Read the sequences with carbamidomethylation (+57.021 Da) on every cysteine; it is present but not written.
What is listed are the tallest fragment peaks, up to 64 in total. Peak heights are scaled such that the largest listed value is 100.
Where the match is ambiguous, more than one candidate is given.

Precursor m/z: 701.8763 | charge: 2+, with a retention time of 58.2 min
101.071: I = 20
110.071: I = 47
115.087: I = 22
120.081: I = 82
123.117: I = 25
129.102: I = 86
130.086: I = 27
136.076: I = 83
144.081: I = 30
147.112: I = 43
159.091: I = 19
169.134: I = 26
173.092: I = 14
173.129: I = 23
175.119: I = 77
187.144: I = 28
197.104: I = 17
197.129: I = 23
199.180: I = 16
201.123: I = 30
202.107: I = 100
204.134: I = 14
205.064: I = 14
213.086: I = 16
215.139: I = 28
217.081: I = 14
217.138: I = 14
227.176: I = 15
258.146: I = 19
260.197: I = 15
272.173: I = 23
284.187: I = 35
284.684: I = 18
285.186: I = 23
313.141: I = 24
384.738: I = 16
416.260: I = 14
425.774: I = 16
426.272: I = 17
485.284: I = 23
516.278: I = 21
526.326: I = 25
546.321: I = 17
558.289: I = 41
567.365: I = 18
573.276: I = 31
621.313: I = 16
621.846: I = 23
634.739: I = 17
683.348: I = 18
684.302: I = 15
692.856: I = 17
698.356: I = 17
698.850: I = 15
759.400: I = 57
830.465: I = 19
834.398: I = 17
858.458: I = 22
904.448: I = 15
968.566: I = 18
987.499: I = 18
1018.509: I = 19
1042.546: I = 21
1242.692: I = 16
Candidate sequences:
1. GRFPDLTAELQR	probable
PTMs: none
Calculated monoisotopic mass: 1401.7365 Da
Matched intensity: 19%
Cleavages seen: 5 of 11
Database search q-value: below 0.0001
From protein: DNA mismatch repair protein Msh6 (Msh6, P54276)
Location: 897-908
Precursor neutral mass: 1401.738 Da
Residues whose order the peaks leave open: G1-F3, P4-D5, L6-A8, L10-Q11
Peak labels:
101.07,immonium Q
120.08,immonium F
175.12,y1
197.10,b2-NH3
416.26,y3
573.28,b5
830.47,y7
858.46,b8
987.50,b9
1042.55,y9

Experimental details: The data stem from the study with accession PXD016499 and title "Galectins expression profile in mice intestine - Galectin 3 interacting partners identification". This one is from Mus musculus. Proteins were proteolysed with trypsin. These are HCD spectra.